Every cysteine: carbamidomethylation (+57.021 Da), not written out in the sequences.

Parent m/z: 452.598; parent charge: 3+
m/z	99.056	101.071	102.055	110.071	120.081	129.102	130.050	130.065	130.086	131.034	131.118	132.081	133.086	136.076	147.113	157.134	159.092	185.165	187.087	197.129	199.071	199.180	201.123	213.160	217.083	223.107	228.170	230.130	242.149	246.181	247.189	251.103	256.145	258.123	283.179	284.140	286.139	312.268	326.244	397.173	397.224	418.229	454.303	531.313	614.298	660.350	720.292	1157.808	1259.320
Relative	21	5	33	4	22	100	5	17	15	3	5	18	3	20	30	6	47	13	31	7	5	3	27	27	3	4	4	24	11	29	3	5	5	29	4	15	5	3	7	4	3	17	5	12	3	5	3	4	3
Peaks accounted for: imm Q 101.071 | imm E 102.055 | y1-H2O 129.102 | y1-NH3 130.086 | y1 147.113 | a2 185.165 | b2 213.160 | y2-H2O 228.170 | y2 246.181 | int. IGD 286.139 | b3 326.244 | y4 418.229 | b4 454.303 | y5 531.313 | y6 660.350
What it could be:
* VLLQLEEIGDVK (50%)
* VLIQLEEIGDVK (50%)
I/L variants: identical fragment masses.
Observed mass: 1354.772 Da

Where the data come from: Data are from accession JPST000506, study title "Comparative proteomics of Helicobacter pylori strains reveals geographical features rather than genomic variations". Experimental condition: organism: Helicobacter pylori. Enzymatic digestion was performed using trypsin.